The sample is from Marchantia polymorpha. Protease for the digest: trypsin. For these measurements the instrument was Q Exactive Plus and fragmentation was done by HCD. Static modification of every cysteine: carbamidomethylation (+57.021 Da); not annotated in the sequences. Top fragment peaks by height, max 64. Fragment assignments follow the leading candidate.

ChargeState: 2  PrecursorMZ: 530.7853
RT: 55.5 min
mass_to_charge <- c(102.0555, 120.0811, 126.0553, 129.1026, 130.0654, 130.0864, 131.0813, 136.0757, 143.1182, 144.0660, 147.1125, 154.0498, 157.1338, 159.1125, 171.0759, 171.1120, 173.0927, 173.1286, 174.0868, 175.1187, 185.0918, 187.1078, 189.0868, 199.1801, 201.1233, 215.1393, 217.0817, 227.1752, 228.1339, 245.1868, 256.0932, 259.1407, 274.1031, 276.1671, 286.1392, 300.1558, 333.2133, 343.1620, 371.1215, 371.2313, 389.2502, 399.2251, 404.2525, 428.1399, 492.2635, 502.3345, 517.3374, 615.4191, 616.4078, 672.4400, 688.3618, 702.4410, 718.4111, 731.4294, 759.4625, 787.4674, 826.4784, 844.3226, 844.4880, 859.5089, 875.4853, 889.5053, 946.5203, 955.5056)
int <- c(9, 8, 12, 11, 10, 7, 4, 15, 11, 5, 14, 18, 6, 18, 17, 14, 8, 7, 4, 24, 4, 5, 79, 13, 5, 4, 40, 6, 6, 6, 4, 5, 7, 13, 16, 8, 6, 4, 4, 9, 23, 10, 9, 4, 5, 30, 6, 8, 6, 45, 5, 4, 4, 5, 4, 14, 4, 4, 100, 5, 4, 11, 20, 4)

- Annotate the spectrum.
  y1 +R	175.1187
y2 +T	276.1671
y3 +L	389.2502
y4 +L	502.3345
y5 +L	615.4191
y6 +G	672.4400
y7 +D	787.4674
y8 +G	844.4880
b2 +SE	217.0817
b3 +G	274.1031
y2-17	259.1407
y8-18	826.4784
b3-18	256.0932
b4-18	371.1215
b5-18	428.1399
a2	189.0868
internal LL-28	199.1801
internal LT	215.1393
internal LL	227.1752
internal DGL	286.1392
internal GDGL	343.1620
internal DGLL	399.2251
imm(E)	102.0555

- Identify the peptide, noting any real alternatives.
  SEGDGLLLTR - 0.99
Further peaks fit a co-eluting peptide: LGGTDVIASVK [z=2] - y1 147.1125, b2 171.1120, b3 228.1339, y3 333.2133, y4 404.2525, y5 517.3374, y7 731.4294, y10 946.5203